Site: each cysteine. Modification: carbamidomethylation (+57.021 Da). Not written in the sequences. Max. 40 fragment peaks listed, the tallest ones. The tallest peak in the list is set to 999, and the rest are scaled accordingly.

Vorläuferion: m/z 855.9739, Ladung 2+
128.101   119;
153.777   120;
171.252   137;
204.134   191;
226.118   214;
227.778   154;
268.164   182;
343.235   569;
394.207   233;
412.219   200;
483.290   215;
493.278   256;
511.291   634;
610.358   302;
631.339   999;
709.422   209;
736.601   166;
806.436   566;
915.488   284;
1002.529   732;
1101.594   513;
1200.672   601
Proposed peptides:
1. VPAGSVVVSGNLPSKDGK (prob. 0.99)
Modified residues: none
Chemical formula: C74H127N21O25
Calculated monoisotopic mass: 1709.9312 Da
Error: +1.2 ppm
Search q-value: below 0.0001
Protein's organism: Escherichia coli
Measured neutral mass: 1709.933 Da
Stretches of unproven order: P2-A3, G4-S5, G10-L12, P13-D16, G17-K18
Assigned peaks:
128.101   119 ?;
153.777   120 ?;
171.252   137 ?;
204.134   191 y2;
226.118   214 int PAG;
227.778   154 ?;
268.164   182 b3;
343.235   569 ?;
394.207   233 b5-H2O;
412.219   200 b5;
483.290   215 a6;
493.278   256 b6-H2O;
511.291   634 b6;
610.358   302 b7;
631.339   999 y6;
709.422   209 b8;
736.601   166 ?;
806.436   566 y17^2+;
915.488   284 y9;
1002.529   732 y10;
1101.594   513 y11;
1200.672   601 y12

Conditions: The sample derives from Escherichia coli. Sample conditions: strain: K-12; material: cell pellet; medium: M9 minimal medium with glucose. The proteins had been digested by trypsin. Acquisition: HCD on Q Exactive Plus.